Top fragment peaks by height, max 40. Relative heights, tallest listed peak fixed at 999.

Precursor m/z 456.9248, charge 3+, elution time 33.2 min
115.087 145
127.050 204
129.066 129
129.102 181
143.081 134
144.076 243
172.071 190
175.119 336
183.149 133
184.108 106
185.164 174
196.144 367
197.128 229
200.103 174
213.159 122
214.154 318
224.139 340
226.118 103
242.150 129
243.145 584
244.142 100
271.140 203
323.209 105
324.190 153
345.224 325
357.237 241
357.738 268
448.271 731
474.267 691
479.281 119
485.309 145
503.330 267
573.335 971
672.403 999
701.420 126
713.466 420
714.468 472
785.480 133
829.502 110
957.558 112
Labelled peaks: 144.076 a1; 172.071 b1; 175.119 y1; 200.103 AAG internal; 242.150 VAA internal; 243.145 a2; 271.140 b2; 357.237 y6++; 503.330 y4; 713.466 y6
First choice: (cam)-NVAAGADPISLKR
Estimated confidence: 35%

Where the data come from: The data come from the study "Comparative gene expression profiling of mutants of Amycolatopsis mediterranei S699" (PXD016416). The origin of the sample is Amycolatopsis mediterranei S699. The sample was digested using trypsin. Tandem mass spectra were obtained on Q Exactive.